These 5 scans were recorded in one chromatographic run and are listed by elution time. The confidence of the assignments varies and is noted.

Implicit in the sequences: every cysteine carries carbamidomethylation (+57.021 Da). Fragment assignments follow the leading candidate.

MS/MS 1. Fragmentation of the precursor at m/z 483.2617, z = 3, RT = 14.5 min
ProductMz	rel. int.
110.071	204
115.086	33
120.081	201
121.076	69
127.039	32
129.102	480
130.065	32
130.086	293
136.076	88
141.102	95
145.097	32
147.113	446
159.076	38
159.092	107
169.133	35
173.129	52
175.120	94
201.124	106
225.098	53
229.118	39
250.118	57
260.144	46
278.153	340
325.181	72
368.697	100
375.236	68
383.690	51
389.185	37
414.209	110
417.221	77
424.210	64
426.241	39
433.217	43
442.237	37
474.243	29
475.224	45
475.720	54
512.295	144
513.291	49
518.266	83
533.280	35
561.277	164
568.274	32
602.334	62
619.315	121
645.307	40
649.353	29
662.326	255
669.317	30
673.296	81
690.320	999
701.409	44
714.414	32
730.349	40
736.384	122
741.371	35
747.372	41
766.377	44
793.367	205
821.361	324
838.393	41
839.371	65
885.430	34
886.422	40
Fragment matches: 175.120: y1 | 417.221: y4 | 518.266: y5 | 619.315: y6 | 747.372: y7 | 602.334: b5 | 701.409: b6 | 730.349: y7-NH3 | 389.185: b3-NH3 | 250.118: a2 | 136.076: imm Y
Proposed sequence: NYKPVVQTTGNAR (85%); alternatively none of these (15%)

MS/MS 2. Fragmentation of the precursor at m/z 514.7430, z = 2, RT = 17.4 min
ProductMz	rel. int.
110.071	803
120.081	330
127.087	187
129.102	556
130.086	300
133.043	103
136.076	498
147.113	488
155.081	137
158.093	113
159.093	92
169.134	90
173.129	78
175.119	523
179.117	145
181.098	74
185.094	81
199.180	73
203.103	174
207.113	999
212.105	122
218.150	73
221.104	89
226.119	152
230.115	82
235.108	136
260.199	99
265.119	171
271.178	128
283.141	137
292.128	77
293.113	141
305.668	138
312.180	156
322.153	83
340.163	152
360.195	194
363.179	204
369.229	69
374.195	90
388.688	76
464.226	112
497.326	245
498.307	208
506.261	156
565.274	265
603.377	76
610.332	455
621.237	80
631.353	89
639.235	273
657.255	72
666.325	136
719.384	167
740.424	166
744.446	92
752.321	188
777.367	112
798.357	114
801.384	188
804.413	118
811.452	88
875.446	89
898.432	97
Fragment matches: none made
Proposed sequence: not identified

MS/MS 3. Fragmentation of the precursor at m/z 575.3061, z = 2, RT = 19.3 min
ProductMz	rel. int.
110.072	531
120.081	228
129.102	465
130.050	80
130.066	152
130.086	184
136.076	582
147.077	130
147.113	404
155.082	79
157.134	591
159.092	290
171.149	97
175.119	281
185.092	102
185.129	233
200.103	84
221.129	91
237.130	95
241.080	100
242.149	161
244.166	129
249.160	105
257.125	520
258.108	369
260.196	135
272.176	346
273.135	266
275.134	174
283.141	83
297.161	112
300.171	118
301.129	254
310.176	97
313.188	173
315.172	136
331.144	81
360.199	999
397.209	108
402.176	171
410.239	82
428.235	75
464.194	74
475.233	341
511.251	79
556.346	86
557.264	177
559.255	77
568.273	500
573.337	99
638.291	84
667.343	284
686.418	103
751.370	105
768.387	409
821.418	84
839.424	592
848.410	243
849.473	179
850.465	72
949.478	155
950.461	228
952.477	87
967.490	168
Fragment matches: 147.113: y1 | 244.166: y2 | 573.337: y5 | 686.418: y6 | 849.473: y7 | 301.129: b2 | 464.194: b3 | 129.102: y1-H2O | 130.086: y1-NH3 | 273.135: a2 | 136.076: imm Y | 159.092: imm W
Proposed sequence: NWYISKNPK (70%); alternatively none of these (30%)

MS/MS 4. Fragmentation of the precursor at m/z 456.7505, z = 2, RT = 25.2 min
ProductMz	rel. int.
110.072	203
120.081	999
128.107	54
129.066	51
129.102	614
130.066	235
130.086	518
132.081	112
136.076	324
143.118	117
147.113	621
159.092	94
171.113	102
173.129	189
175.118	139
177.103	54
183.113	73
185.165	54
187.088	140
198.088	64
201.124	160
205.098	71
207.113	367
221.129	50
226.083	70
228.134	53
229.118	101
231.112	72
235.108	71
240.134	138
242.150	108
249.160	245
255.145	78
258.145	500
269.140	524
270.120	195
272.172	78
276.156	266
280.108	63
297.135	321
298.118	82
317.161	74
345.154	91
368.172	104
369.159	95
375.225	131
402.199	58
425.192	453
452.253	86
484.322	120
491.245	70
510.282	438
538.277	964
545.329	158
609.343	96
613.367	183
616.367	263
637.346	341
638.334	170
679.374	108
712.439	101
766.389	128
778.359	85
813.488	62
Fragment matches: none made
Proposed sequence: no reliable match

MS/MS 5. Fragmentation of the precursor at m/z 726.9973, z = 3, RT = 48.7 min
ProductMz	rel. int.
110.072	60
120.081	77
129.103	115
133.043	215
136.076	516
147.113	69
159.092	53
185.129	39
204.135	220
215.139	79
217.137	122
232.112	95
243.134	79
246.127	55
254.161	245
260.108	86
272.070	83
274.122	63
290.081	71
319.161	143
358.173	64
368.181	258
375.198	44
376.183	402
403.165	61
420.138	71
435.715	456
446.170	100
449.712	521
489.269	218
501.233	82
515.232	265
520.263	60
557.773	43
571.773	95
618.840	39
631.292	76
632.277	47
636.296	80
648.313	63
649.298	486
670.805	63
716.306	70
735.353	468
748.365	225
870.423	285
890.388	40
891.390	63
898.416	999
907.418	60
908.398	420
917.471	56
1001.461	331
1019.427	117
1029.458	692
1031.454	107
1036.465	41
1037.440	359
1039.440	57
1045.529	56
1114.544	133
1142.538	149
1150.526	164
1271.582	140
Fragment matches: none made
Proposed sequence: unknown
Seems to contain ions of: RPHETGGYMLECVCLGNGK (3+), giving 147.113: y1 | 204.135: y2 | 254.161: b2 | 375.198: y4 | 520.263: b4 | 648.313: y6 | 735.353: b7 | 898.416: b8 | 907.418: y8 | 1029.458: b9 | 1142.538: b10 | 1271.582: b11

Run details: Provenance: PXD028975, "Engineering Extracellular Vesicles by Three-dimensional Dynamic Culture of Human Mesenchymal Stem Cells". The sample was taken from Homo sapiens. The enzyme used for digestion was trypsin. For these measurements the instrument was Q Exactive HF.